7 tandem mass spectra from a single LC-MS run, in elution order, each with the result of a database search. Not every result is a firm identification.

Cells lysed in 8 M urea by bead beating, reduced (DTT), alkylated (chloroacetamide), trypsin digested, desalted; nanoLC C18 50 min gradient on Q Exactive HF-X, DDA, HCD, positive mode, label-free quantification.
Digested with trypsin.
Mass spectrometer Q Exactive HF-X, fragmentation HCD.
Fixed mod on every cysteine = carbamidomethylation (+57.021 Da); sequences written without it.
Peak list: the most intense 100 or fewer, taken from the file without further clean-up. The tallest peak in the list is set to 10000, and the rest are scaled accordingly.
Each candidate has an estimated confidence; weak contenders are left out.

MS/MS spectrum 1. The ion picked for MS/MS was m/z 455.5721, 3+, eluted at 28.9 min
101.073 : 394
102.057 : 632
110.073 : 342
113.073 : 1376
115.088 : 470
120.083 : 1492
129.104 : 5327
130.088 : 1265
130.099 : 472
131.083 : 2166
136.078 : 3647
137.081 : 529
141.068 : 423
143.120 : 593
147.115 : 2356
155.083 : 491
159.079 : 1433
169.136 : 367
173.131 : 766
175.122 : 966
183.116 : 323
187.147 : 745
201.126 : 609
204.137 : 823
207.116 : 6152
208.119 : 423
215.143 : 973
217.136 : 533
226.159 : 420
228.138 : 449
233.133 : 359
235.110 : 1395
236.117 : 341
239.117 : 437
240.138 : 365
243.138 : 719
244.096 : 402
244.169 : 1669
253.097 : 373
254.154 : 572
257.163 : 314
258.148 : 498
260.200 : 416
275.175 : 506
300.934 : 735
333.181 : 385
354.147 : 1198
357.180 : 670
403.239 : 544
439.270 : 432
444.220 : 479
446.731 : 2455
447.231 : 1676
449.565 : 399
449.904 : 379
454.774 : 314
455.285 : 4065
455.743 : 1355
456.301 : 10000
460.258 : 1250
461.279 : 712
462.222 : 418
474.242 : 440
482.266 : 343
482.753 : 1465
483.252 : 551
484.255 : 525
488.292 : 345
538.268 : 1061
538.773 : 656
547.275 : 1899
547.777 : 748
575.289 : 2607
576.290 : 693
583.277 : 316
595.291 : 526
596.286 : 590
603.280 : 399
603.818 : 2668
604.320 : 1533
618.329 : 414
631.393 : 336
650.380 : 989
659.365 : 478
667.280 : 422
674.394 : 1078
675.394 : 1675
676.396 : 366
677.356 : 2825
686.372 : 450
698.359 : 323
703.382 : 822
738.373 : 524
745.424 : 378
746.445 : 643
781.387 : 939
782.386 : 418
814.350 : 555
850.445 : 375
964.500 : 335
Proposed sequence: GTLENFKN(+0.98)GQQK (very strong, 99%)
Protein: Acyl esterase (CNY62_05980, A0A1D2M052); Residues: 259-270; Taxon: Brochothrix thermosphacta; Order taken from the database: G1-T2, N5-F6
Interpreted peaks:
101.073	imm Q
102.057	imm E
120.083	imm F
129.104	y1-H2O
130.088	y1-NH3
131.083	a2
141.068	b2-H2O
147.115	y1
159.079	b2
244.169	a3
254.154	b3-H2O
257.163	y2-H2O
258.148	y2-NH3
275.175	y2
357.180	internal-LEN
403.239	y3
444.220	b8-H2O 2+
449.565	precursor-H2O 3+
449.904	precursor-H2O 3+ iso1
460.258	y4
474.242	y8-NH3 2+
482.753	y8 2+
483.252	y8 2+ iso1
538.268	y9-H2O 2+
538.773	y9-H2O 2+ iso1
547.275	y9 2+
547.777	y9 2+ iso1
575.289	y5
576.290	y5 iso1
603.818	y10 2+
604.320	y10 2+ iso1
703.382	y6
964.500	y8

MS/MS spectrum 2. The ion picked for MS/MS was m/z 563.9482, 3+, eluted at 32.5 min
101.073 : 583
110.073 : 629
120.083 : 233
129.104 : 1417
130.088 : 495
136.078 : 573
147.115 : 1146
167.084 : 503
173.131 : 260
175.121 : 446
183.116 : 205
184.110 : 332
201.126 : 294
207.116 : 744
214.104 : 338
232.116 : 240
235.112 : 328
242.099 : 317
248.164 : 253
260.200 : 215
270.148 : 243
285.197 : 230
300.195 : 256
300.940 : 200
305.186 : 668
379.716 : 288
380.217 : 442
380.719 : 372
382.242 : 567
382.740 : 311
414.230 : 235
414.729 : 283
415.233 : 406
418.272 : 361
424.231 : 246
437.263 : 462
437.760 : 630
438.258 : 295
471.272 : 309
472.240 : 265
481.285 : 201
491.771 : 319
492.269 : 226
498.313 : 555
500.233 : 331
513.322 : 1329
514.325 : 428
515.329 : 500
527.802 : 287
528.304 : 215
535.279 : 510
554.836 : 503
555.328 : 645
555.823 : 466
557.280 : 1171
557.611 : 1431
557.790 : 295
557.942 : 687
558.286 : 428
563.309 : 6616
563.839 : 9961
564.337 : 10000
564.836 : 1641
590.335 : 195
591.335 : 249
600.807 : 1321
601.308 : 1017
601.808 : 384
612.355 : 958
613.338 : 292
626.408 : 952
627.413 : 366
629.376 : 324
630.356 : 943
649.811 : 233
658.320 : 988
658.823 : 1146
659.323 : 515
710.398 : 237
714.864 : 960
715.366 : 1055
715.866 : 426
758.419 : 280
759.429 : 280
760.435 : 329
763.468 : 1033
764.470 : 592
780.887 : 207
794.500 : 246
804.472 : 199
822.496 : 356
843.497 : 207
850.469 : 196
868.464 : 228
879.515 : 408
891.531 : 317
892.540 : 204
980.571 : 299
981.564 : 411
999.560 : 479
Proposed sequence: CVLSN(+0.98)HMSKRDANR as its M+1 isotope (very weak, 25%); else CVLSNHMSKRDANR as its M+2 isotope (very weak, 25%); else none of these (weak, 50%)
Deamidation and a 13C precursor both add about 1 Da.
Interpreted peaks (first sequence):
110.073	imm H
175.121	y1
232.116	a2
242.099	b2-H2O
380.217	y6 2+
380.719	y6 2+ iso1
414.729	y7-H2O 2+
415.233	y7-H2O 2+ iso1
557.611	precursor-H2O 3+
557.790	y9 2+
557.942	precursor-H2O 3+ iso1
649.811	y11-H2O 2+
658.823	y11 2+
659.323	y11 2+ iso1
715.366	y12 2+
715.866	y12 2+ iso1

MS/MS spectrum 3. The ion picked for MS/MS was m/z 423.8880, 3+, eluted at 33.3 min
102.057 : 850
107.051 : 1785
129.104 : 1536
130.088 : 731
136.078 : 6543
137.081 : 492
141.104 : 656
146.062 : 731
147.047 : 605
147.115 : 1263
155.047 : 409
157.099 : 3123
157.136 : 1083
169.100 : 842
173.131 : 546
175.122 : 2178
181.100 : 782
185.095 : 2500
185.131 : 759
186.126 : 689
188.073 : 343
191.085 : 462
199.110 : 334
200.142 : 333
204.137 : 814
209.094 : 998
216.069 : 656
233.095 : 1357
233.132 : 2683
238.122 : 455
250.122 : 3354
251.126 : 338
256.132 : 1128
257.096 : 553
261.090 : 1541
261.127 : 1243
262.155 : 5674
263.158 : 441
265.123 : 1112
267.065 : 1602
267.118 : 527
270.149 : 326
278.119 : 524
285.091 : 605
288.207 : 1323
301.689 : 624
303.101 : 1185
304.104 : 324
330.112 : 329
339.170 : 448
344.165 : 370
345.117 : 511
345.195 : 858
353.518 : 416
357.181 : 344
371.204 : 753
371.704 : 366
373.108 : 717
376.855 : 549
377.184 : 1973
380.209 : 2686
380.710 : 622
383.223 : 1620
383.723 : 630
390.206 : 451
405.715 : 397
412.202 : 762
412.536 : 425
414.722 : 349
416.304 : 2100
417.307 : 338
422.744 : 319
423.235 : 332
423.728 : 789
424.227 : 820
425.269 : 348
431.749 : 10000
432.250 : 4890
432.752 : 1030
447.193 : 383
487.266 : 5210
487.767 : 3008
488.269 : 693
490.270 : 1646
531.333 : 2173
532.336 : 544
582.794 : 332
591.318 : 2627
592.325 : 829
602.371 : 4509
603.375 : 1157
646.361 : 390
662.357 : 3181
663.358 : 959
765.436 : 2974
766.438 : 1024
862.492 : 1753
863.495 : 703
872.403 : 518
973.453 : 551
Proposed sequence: NYEPYADKIR as its M+1 isotope (very strong, 99%)
Protein: ATP synthase gamma chain (atpG, A0A1D2LG36); Residues: 41-50; Taxon: Brochothrix thermosphacta; Order taken from the database: N1-Y2
Interpreted peaks:
102.057	imm E
136.078	imm Y
137.081	imm Y iso1
175.122	y1
200.142	y3-NH3 2+
233.132	internal-PY-CO
250.122	a2
251.126	a2 iso1
261.090	b2-NH3
261.127	internal-PY
278.119	b2
288.207	y2
301.689	y5 2+
383.223	y6 2+
383.723	y6 2+ iso1
416.304	y3
417.307	y3 iso1
431.749	y7 2+
432.250	y7 2+ iso1
432.752	y7 2+ iso2
447.193	internal-PYAD
487.266	y8-H2O 2+
487.767	y8-H2O 2+ iso1
488.269	y8-H2O 2+ iso2
531.333	y4
532.336	y4 iso1
602.371	y5
603.375	y5 iso1
765.436	y6
766.438	y6 iso1
862.492	y7
863.495	y7 iso1

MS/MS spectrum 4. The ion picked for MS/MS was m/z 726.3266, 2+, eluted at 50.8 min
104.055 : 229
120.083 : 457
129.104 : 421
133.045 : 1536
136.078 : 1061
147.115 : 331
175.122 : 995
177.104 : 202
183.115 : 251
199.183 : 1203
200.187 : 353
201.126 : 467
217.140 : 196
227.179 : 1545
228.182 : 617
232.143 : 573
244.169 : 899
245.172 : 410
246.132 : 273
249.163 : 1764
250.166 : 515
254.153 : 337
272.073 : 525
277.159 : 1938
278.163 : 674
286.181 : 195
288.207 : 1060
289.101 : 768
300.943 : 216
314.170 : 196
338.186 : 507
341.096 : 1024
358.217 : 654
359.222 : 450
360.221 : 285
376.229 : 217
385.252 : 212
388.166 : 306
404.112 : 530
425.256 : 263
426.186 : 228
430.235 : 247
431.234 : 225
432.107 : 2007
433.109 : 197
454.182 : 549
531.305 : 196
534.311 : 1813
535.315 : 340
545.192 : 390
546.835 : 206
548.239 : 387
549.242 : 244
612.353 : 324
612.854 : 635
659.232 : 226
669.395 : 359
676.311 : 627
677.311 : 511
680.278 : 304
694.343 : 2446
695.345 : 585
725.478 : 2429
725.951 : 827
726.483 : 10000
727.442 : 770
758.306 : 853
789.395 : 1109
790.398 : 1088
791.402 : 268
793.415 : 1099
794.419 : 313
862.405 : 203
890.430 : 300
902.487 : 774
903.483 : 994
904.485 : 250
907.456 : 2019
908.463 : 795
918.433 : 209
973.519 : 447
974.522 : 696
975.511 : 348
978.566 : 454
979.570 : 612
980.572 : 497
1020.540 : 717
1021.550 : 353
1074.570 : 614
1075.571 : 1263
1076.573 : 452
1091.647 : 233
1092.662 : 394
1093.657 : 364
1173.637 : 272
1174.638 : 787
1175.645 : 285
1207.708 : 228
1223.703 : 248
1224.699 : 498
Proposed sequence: no reliable match

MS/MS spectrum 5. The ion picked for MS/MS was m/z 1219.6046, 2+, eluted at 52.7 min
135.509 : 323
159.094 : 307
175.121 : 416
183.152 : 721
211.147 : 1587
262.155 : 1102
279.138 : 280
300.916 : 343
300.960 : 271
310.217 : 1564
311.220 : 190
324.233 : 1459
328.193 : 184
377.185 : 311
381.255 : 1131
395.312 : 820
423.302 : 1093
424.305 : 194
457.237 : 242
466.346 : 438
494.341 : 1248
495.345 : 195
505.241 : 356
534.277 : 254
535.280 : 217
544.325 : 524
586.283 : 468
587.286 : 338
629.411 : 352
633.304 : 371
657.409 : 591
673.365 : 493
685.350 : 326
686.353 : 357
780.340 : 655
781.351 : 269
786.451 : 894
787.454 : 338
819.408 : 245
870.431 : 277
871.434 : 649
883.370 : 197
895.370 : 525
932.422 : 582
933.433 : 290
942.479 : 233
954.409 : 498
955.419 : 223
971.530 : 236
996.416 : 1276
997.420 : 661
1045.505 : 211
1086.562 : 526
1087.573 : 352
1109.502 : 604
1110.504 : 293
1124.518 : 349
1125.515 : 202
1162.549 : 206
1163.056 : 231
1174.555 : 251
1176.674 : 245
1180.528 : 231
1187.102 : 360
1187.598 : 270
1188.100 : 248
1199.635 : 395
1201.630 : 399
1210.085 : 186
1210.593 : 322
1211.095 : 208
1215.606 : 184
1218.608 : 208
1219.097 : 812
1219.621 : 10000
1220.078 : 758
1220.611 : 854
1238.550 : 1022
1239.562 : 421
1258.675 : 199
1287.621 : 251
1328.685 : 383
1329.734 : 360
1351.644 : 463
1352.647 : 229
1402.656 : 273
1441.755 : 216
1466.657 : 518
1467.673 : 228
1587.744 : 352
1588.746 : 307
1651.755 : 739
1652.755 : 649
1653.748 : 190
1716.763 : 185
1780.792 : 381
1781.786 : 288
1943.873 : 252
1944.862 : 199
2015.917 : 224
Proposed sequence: LPLVAYEGQDIEITDM(+15.99)QQDSR as its M+1 isotope (very strong, 99%)
Protein: UDP-N-acetylmuramoyl-L-alanyl-D-glutamate--2,6-diaminopimelate ligase (murE, A0A1D2LWG4); Residues: 10-30; Taxon: Brochothrix thermosphacta; Order taken from the database: G8-Q9
Interpreted peaks:
175.121	y1
183.152	a2
211.147	b2
262.155	y2
310.217	internal-PLV
311.220	internal-PLV iso1
324.233	b3
377.185	y3
381.255	internal-PLVA
423.302	b4
424.305	b4 iso1
466.346	a5
494.341	b5
495.345	b5 iso1
505.241	y4
629.411	a6
633.304	y5
657.409	b6
673.365	internal-PLVAYE
780.340	y6
786.451	b7
787.454	b7 iso1
895.370	y7
932.422	y8-CH4SO
933.433	y8-CH4SO iso1
971.530	b9
996.416	y8
997.420	y8 iso1
1045.505	y9-CH4SO
1086.562	b10
1087.573	b10 iso1
1109.502	y9
1110.504	y9 iso1
1162.549	y20 2+
1163.056	y20 2+ iso1
1174.555	y10-CH4SO
1187.102	precursor-CH4SO 2+
1187.598	precursor-CH4SO 2+ iso1
1188.100	precursor-CH4SO 2+ iso2
1199.635	b11
1210.085	precursor-H2O 2+
1210.593	precursor-NH3 2+
1211.095	precursor-NH3 2+ iso1
1219.097	precursor 2+
1238.550	y10
1239.562	y10 iso1
1328.685	b12
1351.644	y11
1352.647	y11 iso1
1402.656	y12-CH4SO
1466.657	y12
1467.673	y12 iso1
1587.744	y14-CH4SO
1588.746	y14-CH4SO iso1
1651.755	y14
1652.755	y14 iso1
1653.748	y14 iso2
1780.792	y15
1781.786	y15 iso1
1943.873	y16
1944.862	y16 iso1

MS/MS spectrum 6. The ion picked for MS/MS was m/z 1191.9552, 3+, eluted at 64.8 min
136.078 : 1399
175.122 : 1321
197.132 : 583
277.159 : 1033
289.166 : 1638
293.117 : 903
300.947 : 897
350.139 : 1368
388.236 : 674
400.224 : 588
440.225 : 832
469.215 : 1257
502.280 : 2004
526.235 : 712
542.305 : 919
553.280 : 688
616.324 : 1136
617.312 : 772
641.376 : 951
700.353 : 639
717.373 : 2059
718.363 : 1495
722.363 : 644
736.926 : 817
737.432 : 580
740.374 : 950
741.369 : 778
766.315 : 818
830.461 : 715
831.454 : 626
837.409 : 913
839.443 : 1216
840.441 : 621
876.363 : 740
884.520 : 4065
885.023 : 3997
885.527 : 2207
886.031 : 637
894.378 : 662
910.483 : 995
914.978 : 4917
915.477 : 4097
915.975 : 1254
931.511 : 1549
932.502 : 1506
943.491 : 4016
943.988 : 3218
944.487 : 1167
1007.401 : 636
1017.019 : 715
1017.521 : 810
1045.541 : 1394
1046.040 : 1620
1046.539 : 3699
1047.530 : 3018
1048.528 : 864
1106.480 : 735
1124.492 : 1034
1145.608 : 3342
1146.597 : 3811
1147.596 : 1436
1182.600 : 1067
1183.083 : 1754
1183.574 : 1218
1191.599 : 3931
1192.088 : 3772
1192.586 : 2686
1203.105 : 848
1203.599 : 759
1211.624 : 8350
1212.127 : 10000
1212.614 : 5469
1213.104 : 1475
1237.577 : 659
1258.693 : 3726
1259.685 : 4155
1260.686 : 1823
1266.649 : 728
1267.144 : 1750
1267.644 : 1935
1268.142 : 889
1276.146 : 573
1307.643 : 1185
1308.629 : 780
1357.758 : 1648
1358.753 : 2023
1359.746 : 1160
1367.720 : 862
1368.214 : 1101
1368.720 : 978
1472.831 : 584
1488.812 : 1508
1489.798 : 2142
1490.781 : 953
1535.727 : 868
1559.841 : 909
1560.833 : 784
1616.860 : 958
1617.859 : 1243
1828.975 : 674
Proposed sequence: IYYATQVAIQPPTFVVFVNNPELMHFSYQR as its M+1 isotope (strong, 90%); else IYYATQVAIQ(+0.98)PPTFVVFVNNPELMHFSYQR (very weak, 10%)
Deamidation and a 13C precursor both add about 1 Da.
Protein: GTPase Der (der, A0A1D2JX04); Residues: 382-411; Taxon: Brochothrix thermosphacta; Order taken from the database: I1-Y2, A4-Q6, I9-Q10, P11-V18, P21-M24, S27-Q29
Interpreted peaks (first sequence):
136.078	imm Y
175.122	y1
277.159	b2
400.224	internal-ATQV
440.225	b3
526.235	internal-FSYQ
542.305	internal-PPTFV
553.280	y4
641.376	internal-PPTFVV
700.353	y5
722.363	b6-H2O
740.374	b6
837.409	y6
839.443	b7
840.441	b7 iso1
910.483	b8
1203.105	y20-NH3 2+
1203.599	y20-NH3 2+ iso1
1211.624	y20 2+
1212.127	y20 2+ iso1
1266.649	y21-H2O 2+
1267.144	y21-NH3 2+
1267.644	y21-NH3 2+ iso1
1268.142	y21-NH3 2+ iso2
1307.643	y10
1367.720	y23 2+
1368.214	y23 2+ iso1
1368.720	y23 2+ iso2
1535.727	y12

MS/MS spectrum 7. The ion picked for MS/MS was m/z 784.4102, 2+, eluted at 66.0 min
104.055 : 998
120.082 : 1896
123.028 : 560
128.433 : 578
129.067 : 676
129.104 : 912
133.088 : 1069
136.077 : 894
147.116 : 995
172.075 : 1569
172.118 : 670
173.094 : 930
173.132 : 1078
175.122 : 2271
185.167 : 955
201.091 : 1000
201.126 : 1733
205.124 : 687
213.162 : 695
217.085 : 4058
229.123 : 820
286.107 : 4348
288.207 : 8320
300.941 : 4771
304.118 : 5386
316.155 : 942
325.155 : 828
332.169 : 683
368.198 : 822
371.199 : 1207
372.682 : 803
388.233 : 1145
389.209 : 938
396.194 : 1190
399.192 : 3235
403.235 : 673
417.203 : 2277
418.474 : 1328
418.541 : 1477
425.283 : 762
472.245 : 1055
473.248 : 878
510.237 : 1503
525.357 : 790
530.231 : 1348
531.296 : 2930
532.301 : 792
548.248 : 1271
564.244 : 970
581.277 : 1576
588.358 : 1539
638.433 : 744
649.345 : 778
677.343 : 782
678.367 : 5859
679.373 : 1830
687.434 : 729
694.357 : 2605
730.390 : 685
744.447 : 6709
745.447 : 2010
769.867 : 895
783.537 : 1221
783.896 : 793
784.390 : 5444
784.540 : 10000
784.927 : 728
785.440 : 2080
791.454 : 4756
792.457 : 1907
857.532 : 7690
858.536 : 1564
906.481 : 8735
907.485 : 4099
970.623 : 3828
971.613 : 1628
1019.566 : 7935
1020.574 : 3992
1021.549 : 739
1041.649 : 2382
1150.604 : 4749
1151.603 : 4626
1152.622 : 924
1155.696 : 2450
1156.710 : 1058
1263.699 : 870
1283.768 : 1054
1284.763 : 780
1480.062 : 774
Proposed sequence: TDSLMLDIFGADLR as its M+1 isotope (very strong, 99%)
Protein: Phosphatidylglycerol--prolipoprotein diacylglyceryl transferase (lgt, A0A2X0QNQ8); Residues: 225-238; Taxon: Brochothrix thermosphacta; Order taken from the database: T1-D2, G10-A11
Interpreted peaks:
104.055	imm M
120.082	imm F
129.067	internal-GA
173.132	internal-SL-CO
175.122	y1
201.126	internal-SL
217.085	b2
229.123	internal-LD
286.107	b3-H2O
288.207	y2
304.118	b3
316.155	internal-DSL
332.169	internal-SLM
389.209	a4
399.192	b4-H2O
403.235	y3
417.203	b4
473.248	internal-LMLD
530.231	b5-H2O
531.296	y5
532.301	y5 iso1
548.248	b5
678.367	y6
679.373	y6 iso1
791.454	y7
792.457	y7 iso1
906.481	y8
907.485	y8 iso1
1019.566	y9
1020.574	y9 iso1
1150.604	y10
1151.603	y10 iso1
1263.699	y11